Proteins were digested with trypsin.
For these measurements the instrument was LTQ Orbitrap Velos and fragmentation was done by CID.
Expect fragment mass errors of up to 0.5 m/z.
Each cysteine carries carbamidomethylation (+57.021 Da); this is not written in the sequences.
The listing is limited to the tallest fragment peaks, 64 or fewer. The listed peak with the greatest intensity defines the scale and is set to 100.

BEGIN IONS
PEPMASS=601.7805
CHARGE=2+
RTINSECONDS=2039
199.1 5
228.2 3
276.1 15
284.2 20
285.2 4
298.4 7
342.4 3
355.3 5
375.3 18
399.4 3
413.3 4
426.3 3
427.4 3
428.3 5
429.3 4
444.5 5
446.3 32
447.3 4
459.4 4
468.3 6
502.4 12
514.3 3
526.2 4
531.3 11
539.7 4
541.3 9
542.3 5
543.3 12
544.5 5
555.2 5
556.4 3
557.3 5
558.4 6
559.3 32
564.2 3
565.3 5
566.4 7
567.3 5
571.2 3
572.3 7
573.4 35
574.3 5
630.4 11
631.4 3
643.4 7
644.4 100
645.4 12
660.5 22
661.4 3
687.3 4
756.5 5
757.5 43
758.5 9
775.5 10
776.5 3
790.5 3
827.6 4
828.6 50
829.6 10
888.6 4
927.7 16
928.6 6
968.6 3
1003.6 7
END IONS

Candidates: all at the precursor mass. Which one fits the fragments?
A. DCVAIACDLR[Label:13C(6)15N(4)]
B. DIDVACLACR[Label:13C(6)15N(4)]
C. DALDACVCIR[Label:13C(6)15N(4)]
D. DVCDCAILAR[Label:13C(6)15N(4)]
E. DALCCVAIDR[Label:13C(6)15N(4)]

A, peptide DCVAIACDLR[Label:13C(6)15N(4)].

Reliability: confident, 99%
Peak identities:
298.4	y2 +LR[Label:13C(6)15N(4)]
413.3	y3 +D
573.4	y4 +C
644.4	y5 +A
757.5	y6 +I
828.6	y7 +A
927.7	y8 +V
276.1	b2 +DC
375.3	b3 +V
446.3	b4 +A
559.3	b5 +I
630.4	b6 +A
790.5	b7 +C
428.3	b4-H2O
541.3	b5-H2O
531.3	a5
447.3	b4 iso1
574.3	y4 iso1
631.4	b6 iso1
645.4	y5 iso1
758.5	y6 iso1
829.6	y7 iso1
928.6	y8 iso1